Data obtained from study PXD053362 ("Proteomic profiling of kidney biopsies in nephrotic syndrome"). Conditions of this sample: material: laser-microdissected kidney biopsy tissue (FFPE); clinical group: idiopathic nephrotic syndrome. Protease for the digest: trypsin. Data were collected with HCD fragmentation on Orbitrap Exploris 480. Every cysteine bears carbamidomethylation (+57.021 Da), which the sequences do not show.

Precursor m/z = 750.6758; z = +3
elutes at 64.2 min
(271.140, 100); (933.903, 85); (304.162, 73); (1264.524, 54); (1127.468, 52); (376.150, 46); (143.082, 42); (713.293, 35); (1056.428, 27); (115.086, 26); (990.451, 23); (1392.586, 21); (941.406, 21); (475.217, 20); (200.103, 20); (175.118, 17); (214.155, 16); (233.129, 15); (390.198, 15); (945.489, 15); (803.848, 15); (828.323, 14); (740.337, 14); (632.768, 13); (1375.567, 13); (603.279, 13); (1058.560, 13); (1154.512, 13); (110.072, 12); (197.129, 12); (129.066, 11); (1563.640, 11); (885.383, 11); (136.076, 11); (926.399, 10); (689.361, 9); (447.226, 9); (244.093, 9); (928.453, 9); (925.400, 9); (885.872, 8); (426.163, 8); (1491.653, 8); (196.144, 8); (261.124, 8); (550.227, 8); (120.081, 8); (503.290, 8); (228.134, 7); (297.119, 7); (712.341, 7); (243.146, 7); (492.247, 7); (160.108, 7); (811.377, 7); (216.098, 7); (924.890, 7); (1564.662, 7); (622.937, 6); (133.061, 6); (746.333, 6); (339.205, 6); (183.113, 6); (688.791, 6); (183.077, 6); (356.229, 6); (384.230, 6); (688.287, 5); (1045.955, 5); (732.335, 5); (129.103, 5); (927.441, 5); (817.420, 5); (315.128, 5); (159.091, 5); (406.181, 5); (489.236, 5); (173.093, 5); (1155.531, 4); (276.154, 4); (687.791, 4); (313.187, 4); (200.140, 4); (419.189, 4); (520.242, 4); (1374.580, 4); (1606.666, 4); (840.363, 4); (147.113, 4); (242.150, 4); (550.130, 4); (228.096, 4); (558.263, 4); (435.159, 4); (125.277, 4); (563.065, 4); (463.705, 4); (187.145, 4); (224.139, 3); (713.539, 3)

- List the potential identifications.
  AAQLPYDVQHADIDYMDER
Posterior probability: 99%

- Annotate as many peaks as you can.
  271.14 [b3]; 933.90 [y15^2]; 304.16 [y2]; 1264.52 [y10]; 1127.47 [y9]; 376.15 [internal PYD]; 143.08 [b2]; 713.29 [y5]; 1056.43 [y8]; 115.09 [a2]; 990.45 [y16^2]; 1392.59 [y11]; 941.41 [y7]; 475.22 [internal PYDV]; 200.10 [internal AQ]; 175.12 [y1]; 214.16 [internal QL-CO]; 233.13 [internal PY-CO]; 803.85 [y13^2]; 828.32 [y6]; 740.34 [internal PYDVQH]; 632.77 [y10^2]; 1375.57 [y11-NH3]; 603.28 [internal PYDVQ]; 110.07 [imm(H)]; 885.38 [y14^2]; 136.08 [imm(Y)]; 925.40 [y15-NH3^2]; 1491.65 [y12]; 261.12 [internal PY]; 550.23 [y4]; 228.13 [internal VQ]; 243.15 [a3]; 924.89 [y15-H2O^2]; 746.33 [y12^2]; 339.21 [internal QLP]; 688.79 [y11-NH3^2 M+1]; 356.23 [a4]; 384.23 [b4]; 688.29 [y11-NH3^2]; 1045.96 [y17-NH3^2]; 489.24 [internal LPYD]; 687.79 [y11-H2O^2]; 313.19 [internal AQL]; 200.14 [internal VQ-CO]; 419.19 [y3]; 1374.58 [y11-H2O]; 1606.67 [y13]; 242.15 [internal QL]

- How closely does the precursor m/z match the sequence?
  Calculated m/z 750.6759 implies an error of -0.1 ppm.